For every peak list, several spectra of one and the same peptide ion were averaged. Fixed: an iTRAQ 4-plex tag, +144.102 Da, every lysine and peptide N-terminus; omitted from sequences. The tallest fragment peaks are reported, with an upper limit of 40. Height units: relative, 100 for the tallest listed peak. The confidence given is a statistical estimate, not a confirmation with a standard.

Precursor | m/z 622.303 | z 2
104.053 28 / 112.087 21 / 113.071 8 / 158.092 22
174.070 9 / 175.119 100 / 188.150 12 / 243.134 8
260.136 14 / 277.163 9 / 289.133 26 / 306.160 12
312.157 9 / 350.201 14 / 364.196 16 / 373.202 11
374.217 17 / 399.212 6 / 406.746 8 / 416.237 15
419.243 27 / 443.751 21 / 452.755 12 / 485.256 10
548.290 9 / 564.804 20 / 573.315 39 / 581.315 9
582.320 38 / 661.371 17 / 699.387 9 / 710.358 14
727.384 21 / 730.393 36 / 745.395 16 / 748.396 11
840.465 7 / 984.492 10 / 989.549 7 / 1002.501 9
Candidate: DRS[Phospho]LEIMR (0.99)
Modifications: phosphorylation on S3; Share of listed intensity explained: 64%; Protein: Secreted phosphoprotein 24 (Spp2, Q8K1I3); Location: 172-179
Marked peaks:
104.053 28 imm M / 112.087 21 imm R-NH3 / 113.071 8 unassigned / 158.092 22 y1-NH3
174.070 9 unassigned / 175.119 100 y1 / 188.150 12 unassigned / 243.134 8 internal LE
260.136 14 b1 / 277.163 9 unassigned / 289.133 26 y2-NH3 / 306.160 12 y2
312.157 9 unassigned / 350.201 14 unassigned / 364.196 16 b5-H3PO4^2 / 373.202 11 unassigned
374.217 17 unassigned / 399.212 6 b2-NH3 / 406.746 8 unassigned / 416.237 15 b2
419.243 27 y3 / 443.751 21 y7-H3PO4^2 / 452.755 12 unassigned / 485.256 10 b3-H3PO4
548.290 9 y4 / 564.804 20 unassigned / 573.315 39 parent-H3PO4^2 / 581.315 9 unassigned
582.320 38 unassigned / 661.371 17 y5 / 699.387 9 unassigned / 710.358 14 unassigned
727.384 21 b5-H3PO4 / 730.393 36 y6-H3PO4 / 745.395 16 unassigned / 748.396 11 unassigned
840.465 7 b6-H3PO4 / 984.492 10 unassigned / 989.549 7 unassigned / 1002.501 9 unassigned

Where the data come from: Species of origin: Mus musculus. Fragmentation type: HCD.